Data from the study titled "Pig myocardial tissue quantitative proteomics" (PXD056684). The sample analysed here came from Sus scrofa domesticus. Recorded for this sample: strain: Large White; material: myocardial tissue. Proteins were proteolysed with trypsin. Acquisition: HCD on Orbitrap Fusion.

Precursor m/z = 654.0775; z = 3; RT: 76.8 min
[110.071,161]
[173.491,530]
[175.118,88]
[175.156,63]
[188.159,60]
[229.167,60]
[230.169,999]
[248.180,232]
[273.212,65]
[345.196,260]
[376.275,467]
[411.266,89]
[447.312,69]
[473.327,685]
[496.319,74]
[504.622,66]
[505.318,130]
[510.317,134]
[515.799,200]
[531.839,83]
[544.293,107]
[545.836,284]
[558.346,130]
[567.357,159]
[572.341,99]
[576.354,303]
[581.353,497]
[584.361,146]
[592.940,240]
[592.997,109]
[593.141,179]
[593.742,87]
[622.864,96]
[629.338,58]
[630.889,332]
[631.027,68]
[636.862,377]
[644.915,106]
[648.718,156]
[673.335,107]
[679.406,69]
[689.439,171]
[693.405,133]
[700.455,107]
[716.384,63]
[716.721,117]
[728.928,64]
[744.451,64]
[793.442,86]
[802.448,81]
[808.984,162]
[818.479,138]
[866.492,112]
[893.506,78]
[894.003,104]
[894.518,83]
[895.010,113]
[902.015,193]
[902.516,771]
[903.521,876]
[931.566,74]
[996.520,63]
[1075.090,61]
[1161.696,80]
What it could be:
#1 [+229.1629]-FK[+229.1629]SPTAAVVQPK[+229.1629] [99%]
Chemical formula: C83[13C]12H157N18[15N]3O22
Calculated monoisotopic mass: 1959.2126 Da
Precursor error: -1.0 ppm
Share of listed intensity explained: 32%
Backbone bonds with an ion: 7 of 11
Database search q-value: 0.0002
Protein's organism: Sus scrofa
Order taken from the database: F1-S3, P4-T5, V9-Q10
Identified fragments:
| m/z | ion |
|---|---|
| 230.169 | intact tag |
| 473.327 | y2 |
| 581.353 | b7^2 |
| 376.275 | y1 |
| 630.889 | b8^2 |
| 545.836 | b6^2 |
| 584.361 | y3-NH3 |
| 510.317 | b5^2 |
| 700.455 | y4 |
| 411.266 | b3^2 |
| 1161.696 | b7 |
| 744.451 | b10^2 |
Looks chimeric with: [+229.1629]-DAQEK[+229.1629]LELAEK[+229.1629], 3+, precursor 654.39. Ions: y2 505.318, b3 544.293, y3 576.354, b4 673.335, y4 689.439, y5 818.479, y6 931.566